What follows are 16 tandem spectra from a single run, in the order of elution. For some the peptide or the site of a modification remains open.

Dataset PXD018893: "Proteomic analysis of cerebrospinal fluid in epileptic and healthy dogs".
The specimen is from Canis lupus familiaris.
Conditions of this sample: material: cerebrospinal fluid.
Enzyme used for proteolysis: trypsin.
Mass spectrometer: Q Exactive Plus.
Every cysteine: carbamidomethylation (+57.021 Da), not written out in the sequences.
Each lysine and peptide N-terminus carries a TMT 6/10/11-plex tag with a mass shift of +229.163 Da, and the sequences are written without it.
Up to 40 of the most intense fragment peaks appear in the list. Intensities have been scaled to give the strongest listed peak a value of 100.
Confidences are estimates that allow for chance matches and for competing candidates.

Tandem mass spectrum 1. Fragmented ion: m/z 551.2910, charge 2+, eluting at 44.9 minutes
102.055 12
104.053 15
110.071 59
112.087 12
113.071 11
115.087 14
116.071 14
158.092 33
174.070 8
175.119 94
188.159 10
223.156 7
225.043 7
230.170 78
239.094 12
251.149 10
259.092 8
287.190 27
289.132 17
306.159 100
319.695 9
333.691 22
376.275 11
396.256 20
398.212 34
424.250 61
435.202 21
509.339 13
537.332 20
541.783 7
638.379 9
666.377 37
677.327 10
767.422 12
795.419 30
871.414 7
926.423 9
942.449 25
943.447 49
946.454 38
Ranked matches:
* GHLEEMR selected as M+1 | high, 98%
Labelled peaks: {"y(2)": 306.16, "y(1)": 175.12, "tag ion": 230.17, "b(2)": 424.25, "immonium H": 110.07, "b(4)": 666.38, "b(5)++": 398.21, "y(1)-NH3": 158.09, "b(5)": 795.42, "b(1)": 287.19, "b(4)++": 333.69, "y(3)": 435.20, "b(3)": 537.33, "a(2)": 396.26, "y(2)-NH3": 289.13, "immonium M": 104.05, "a(3)": 509.34, "immonium R-NH3": 112.09, "a(5)": 767.42, "immonium E": 102.06, "y(5)": 677.33, "internal HL": 251.15, "a(4)": 638.38, "internal EE": 259.09, "internal HL-CO": 223.16, "precursor-H2O++": 541.78}

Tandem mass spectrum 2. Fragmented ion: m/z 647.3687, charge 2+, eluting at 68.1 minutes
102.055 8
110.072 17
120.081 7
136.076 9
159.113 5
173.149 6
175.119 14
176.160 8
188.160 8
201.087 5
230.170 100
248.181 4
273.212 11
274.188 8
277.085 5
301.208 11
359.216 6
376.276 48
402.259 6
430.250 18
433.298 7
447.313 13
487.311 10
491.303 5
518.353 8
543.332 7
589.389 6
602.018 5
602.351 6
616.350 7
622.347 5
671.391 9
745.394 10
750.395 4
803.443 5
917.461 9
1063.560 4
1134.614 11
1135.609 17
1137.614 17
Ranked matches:
* AELQMDK selected as M+1 | high, 99%
Labelled peaks: {"tag ion": 230.17, "y(1)": 376.28, "b(2)": 430.25, "a(1)": 273.21, "b(1)": 301.21, "b(4)": 671.39, "b(6)": 917.46, "immonium E": 102.06, "b(3)": 543.33, "a(2)": 402.26, "y(3)": 622.35, "y(2)": 491.30, "y(4)": 750.40}

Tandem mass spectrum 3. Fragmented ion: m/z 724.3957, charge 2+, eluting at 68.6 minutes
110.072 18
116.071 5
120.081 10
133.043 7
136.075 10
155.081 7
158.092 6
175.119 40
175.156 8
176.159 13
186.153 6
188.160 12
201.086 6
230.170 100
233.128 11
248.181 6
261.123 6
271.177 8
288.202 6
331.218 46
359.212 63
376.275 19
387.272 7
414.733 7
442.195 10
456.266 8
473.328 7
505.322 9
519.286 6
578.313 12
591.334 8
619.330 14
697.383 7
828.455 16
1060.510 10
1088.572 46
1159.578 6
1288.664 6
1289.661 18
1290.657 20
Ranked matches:
* EPYPGSAEVIR selected as M+1 | high, 99%
Labelled peaks: {"tag ion": 230.17, "b(1)": 359.21, "a(1)": 331.22, "y(10)": 1088.57, "y(1)": 175.12, "y(8)": 828.46, "b(3)": 619.33, "internal PY-CO": 233.13, "b(8)": 1060.51, "immonium Y": 136.08, "internal PGSAE": 442.20, "a(3)": 591.33, "b(2)": 456.27, "y(2)-NH3": 271.18, "y(8)++": 414.73, "internal PG": 155.08, "y(3)": 387.27, "internal PY": 261.12, "internal AE": 201.09, "b(9)": 1159.58, "y(2)": 288.20, "y(1)-NH3": 158.09}

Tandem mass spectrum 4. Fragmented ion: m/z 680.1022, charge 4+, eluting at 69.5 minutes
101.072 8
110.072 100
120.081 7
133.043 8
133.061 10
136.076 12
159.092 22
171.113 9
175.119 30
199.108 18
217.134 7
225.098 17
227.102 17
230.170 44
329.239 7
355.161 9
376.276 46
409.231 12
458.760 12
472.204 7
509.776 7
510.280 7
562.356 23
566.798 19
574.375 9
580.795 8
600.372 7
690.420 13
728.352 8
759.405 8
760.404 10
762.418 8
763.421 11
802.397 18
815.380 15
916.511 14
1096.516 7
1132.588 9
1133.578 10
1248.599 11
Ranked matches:
* VLHACAHNPTGTDPTPEQWK | fairly high, 90%
Labelled peaks: {"immonium H": 110.07, "y(1)": 376.28, "tag ion": 230.17, "y(2)": 562.36, "immonium W": 159.09, "b(8)++": 566.80, "b(13)++": 802.40, "internal PT": 199.11, "internal PE": 227.10, "y(5)": 916.51, "y(3)": 690.42, "y(5)++": 458.76, "internal PEQ": 355.16, "b(8)": 1132.59, "internal PT-CO": 171.11, "immonium Q": 101.07, "immonium C(cam)": 133.04, "internal PTGTD": 472.20, "b(7)++ M+1": 510.28, "b(7)++": 509.78, "b(1)": 329.24}

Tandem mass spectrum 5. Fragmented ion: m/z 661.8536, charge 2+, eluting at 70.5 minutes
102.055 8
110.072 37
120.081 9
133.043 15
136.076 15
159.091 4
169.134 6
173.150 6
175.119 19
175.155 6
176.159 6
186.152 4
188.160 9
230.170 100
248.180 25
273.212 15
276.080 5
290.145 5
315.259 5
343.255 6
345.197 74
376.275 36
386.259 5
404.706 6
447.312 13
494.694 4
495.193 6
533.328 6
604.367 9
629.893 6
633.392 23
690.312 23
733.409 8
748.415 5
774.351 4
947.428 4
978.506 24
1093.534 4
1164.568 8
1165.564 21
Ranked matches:
* N[Deamidated]TEDWAK | high, 99%
Labelled peaks: {"tag ion": 230.17, "b(1)": 345.20, "y(1)": 376.28, "y(6)": 978.51, "b(4)": 690.31, "y(3)": 633.39, "y(2)": 447.31, "immonium E": 102.06, "y(4)": 748.42, "immonium W": 159.09, "b(6)": 947.43}

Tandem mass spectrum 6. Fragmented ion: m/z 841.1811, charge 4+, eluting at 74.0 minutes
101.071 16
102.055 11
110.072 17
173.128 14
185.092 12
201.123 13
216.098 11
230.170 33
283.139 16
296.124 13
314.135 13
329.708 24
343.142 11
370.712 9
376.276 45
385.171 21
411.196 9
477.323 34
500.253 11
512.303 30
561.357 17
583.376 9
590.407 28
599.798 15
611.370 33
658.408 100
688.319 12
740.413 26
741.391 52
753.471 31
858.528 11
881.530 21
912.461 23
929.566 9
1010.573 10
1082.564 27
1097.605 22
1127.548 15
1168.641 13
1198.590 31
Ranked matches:
* GPQVEGDSQAPGQQEAAN[Deamidated]THSLASLPGQK | low, 60%
* GPQVEGDSQAPGQQ[Deamidated]EAANTHSLASLPGQK | very low, 15%
* GPQVEGDSQAPGQ[Deamidated]QEAANTHSLASLPGQK | very low, 15%
Labelled peaks (best match): {"y(4)": 658.41, "y(1)": 376.28, "tag ion": 230.17, "b(4)": 611.37, "b(10)": 1198.59, "b(3)": 512.30, "y(19)++": 1082.56, "b(5)": 740.41, "y(4)++": 329.71, "b(7)": 912.46, "y(3)": 561.36, "immonium H": 110.07, "internal PGQ": 283.14, "immonium Q": 101.07, "b(9)": 1127.55, "internal SL-CO": 173.13, "internal SL": 201.12, "immonium E": 102.06, "internal SQ": 216.10, "y(6)": 858.53, "internal PGQQ": 411.20, "y(7)": 929.57, "a(4)": 583.38}

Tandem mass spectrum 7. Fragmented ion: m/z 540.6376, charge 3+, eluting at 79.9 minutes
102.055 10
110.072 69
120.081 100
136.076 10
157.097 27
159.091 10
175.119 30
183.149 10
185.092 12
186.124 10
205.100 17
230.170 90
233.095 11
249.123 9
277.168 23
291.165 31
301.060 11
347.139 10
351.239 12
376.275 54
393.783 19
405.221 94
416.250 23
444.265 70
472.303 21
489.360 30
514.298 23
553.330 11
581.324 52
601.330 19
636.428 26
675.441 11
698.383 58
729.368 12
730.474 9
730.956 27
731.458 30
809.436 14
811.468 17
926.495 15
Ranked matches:
* VN[Deamidated]HIDLPSPIER | high, 98%
Labelled peaks: {"b(5)++": 405.22, "tag ion": 230.17, "b(2)": 444.27, "immonium H": 110.07, "y(6)": 698.38, "b(3)": 581.32, "b(3)++": 291.17, "y(1)": 175.12, "internal PS-CO": 157.10, "y(4)": 514.30, "y(5)": 601.33, "y(7)": 811.47, "y(8)": 926.50, "b(5)": 809.44, "internal PS": 185.09, "a(3)": 553.33, "immonium E": 102.06}

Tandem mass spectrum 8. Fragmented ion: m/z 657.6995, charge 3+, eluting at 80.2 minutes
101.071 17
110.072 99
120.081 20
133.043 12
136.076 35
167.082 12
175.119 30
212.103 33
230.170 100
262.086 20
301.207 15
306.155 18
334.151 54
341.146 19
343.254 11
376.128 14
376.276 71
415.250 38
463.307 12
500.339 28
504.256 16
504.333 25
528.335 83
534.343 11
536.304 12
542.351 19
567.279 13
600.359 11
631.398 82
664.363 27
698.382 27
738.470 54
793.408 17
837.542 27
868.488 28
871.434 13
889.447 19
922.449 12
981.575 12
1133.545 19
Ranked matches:
* ANIPLVPNEECQK selected as M+1 | high, 99%
Labelled peaks: {"tag ion": 230.17, "b(3)": 528.34, "y(1)": 376.28, "b(5)": 738.47, "b(2)": 415.25, "a(3)": 500.34, "y(3)": 664.36, "b(6)": 837.54, "y(2)": 504.33, "y(7)": 1133.55, "internal PNE": 341.15, "y(4)": 793.41, "immonium Q": 101.07, "b(1)": 301.21, "y(7)++": 567.28, "y(5)": 922.45, "immonium C(cam)": 133.04}

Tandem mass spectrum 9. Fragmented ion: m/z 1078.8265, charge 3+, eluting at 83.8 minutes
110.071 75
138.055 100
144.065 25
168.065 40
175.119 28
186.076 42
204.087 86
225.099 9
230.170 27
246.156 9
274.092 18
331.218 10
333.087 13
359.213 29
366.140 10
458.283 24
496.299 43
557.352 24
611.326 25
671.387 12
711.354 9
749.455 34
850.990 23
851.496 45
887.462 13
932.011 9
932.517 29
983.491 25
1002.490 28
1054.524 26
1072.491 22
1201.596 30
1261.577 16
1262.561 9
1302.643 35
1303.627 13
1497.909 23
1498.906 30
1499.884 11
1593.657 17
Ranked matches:
* EVVNSEDGSDCGDLSHTFAGSLDDLHAR selected as M+2 | high, 99%
Labelled peaks: {"immonium H": 110.07, "y(4)": 496.30, "y(12)": 1302.64, "y(11)": 1201.60, "b(1)": 359.21, "b(7)": 1002.49, "y(1)": 175.12, "tag ion": 230.17, "y(10)": 1054.52, "y(5)": 611.33, "y(9)": 983.49, "b(3)": 557.35, "b(2)": 458.28, "precursor-NH3+++": 1072.49, "b(13)": 1593.66, "b(10)": 1261.58, "b(6)": 887.46, "internal DCG": 333.09, "b(4)": 671.39, "a(1)": 331.22, "y(2)": 246.16, "y(13)-H2O++": 711.35, "internal SH": 225.10}

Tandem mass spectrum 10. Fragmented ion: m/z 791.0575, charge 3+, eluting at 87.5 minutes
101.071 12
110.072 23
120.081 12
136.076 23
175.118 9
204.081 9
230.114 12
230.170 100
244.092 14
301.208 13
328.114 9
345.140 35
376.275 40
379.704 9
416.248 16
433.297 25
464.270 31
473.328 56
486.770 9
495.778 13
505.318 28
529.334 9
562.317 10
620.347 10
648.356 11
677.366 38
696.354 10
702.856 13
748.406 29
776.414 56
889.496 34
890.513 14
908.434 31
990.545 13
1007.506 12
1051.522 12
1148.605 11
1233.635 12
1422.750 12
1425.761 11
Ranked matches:
* AYPSQITQN[Deamidated]MVCAGDEK | medium, 75%
* AYPSQITQ[Deamidated]NMVCAGDEK | very low, 20%
Positional isomers that this scan does not fully resolve.
Labelled peaks (best match): {"tag ion": 230.17, "b(5)": 776.41, "y(1)": 376.28, "y(4)": 677.37, "internal TQN[Deamidated]": 345.14, "b(6)": 889.50, "y(6)": 908.43, "b(2)": 464.27, "y(5)": 748.41, "y(2)": 505.32, "immonium Y": 136.08, "internal QN[Deamidated]": 244.09, "b(1)": 301.21, "b(7)": 990.55, "immonium Q": 101.07, "internal TQ": 230.11, "b(9)": 1233.64, "y(7)": 1007.51, "b(4)": 648.36, "y(3)": 620.35}

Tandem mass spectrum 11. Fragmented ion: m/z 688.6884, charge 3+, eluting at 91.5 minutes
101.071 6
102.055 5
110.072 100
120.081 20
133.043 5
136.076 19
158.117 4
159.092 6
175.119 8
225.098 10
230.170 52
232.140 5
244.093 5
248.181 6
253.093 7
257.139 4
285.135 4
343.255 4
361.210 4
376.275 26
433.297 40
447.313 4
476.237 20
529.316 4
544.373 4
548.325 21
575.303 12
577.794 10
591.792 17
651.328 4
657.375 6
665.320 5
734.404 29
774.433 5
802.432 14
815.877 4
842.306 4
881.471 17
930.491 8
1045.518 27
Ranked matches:
* MDVNIQDHFWDGK selected as M+1 | high, 99%
Labelled peaks: {"immonium H": 110.07, "tag ion": 230.17, "y(2)": 433.30, "y(4)": 734.40, "b(7)": 1045.52, "y(1)": 376.28, "y(3)": 548.33, "immonium F": 120.08, "b(2)": 476.24, "b(8)++": 591.79, "y(5)": 881.47, "b(5)": 802.43, "b(3)": 575.30, "internal DH-CO": 225.10, "b(6)": 930.49, "internal DH": 253.09, "immonium Q": 101.07, "immonium W": 159.09, "internal QD": 244.09, "a(5)": 774.43, "b(9)++": 665.32, "internal HF-CO": 257.14, "internal HF": 285.14, "b(1)": 361.21, "b(11)++": 815.88}

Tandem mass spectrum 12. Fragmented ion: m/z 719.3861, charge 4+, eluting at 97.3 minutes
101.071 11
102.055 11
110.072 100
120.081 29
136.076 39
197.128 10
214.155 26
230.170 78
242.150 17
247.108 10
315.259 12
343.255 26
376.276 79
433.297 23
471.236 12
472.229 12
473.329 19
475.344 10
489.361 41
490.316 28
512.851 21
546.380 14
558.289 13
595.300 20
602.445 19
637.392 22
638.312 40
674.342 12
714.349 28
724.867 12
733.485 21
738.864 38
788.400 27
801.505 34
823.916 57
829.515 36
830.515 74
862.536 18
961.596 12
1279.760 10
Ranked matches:
* DTDKEEGNEVAHEVEMIIK selected as M+1 | high, 99%
Labelled peaks: {"immonium H": 110.07, "y(1)": 376.28, "tag ion": 230.17, "b(11)++": 823.92, "y(2)": 489.36, "b(13)+++": 638.31, "b(9)++": 738.86, "b(15)+++": 714.35, "b(10)++": 788.40, "y(4)": 733.49, "b(12)+++": 595.30, "y(3)": 602.45, "y(5)": 862.54, "b(8)++": 674.34, "y(6)": 961.60, "immonium E": 102.06}

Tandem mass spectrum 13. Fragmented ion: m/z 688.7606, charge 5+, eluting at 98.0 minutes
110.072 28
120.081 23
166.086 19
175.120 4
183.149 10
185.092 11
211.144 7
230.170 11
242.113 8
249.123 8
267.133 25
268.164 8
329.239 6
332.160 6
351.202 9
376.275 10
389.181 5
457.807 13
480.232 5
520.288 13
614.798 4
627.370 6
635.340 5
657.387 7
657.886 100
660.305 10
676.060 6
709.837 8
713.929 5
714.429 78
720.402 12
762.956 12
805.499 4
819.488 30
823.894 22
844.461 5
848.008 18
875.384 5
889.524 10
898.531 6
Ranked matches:
* SCRPNDVTCVLDPVHTISHTVVSLPTFR selected as M+3 | fairly high, 90%
Labelled peaks: {"immonium H": 110.07, "immonium F": 120.08, "b(12)++": 823.89, "y(4)": 520.29, "y(6)": 720.40, "tag ion": 230.17, "b(9)++": 660.31, "b(10)++": 709.84, "b(6)++": 480.23, "y(1)": 175.12}

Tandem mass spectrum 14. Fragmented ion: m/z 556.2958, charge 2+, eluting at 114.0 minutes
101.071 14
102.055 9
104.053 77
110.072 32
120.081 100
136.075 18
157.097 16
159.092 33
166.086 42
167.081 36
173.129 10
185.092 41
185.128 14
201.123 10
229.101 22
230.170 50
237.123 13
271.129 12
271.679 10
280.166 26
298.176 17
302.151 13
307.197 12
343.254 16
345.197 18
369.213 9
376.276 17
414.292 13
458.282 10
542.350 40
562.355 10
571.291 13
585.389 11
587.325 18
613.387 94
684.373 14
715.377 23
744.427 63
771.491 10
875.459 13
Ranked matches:
* LAQAMMAF | high, 99%
Labelled peaks: {"immonium F": 120.08, "b(4)": 613.39, "immonium M": 104.05, "b(5)": 744.43, "tag ion": 230.17, "y(1)": 166.09, "b(3)": 542.35, "b(1)": 343.25, "immonium Q": 101.07, "b(2)": 414.29, "y(2)": 237.12, "a(4)": 585.39}

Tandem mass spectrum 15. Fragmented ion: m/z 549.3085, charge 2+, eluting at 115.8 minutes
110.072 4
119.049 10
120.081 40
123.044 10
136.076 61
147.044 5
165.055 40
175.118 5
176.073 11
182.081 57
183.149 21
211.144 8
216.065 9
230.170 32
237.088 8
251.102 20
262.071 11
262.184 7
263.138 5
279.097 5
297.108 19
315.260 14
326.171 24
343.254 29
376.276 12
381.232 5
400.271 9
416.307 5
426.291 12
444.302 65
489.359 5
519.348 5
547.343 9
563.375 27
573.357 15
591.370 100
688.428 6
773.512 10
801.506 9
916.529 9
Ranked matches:
* LTFPLDY | high, 99%
Labelled peaks: {"b(3)": 591.37, "b(2)": 444.30, "immonium Y": 136.08, "y(1)": 182.08, "immonium F": 120.08, "tag ion": 230.17, "b(1)": 343.25, "a(3)": 563.38, "internal PLD": 326.17, "internal PL-CO": 183.15, "y(2)": 297.11, "b(3)-H2O": 573.36, "a(1)": 315.26, "b(2)-H2O": 426.29, "a(5)": 773.51, "b(6)": 916.53, "b(5)": 801.51, "internal PL": 211.14, "b(4)": 688.43, "y(2)-H2O": 279.10, "a(2)": 416.31}

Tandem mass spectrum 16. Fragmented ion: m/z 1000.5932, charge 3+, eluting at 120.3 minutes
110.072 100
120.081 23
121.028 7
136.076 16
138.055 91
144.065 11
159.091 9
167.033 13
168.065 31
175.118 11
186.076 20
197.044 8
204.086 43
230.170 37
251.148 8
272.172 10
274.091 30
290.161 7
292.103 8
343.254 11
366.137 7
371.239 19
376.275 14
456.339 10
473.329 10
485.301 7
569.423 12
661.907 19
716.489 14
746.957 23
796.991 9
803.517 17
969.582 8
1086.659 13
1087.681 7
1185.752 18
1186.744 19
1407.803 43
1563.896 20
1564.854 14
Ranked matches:
* LLLFSPSVVHLGVPLSVGVQLQDVPR selected as M+1 | high, 99%
Labelled peaks: {"immonium H": 110.07, "y(13)": 1407.80, "tag ion": 230.17, "b(12)++": 746.96, "immonium F": 120.08, "y(15)": 1563.90, "y(3)": 371.24, "b(10)++": 661.91, "b(9)": 1185.75, "b(5)": 803.52, "b(4)": 716.49, "b(8)": 1086.66, "b(3)": 569.42, "y(1)": 175.12, "b(1)": 343.25, "b(2)": 456.34, "y(2)": 272.17, "b(7)-H2O": 969.58}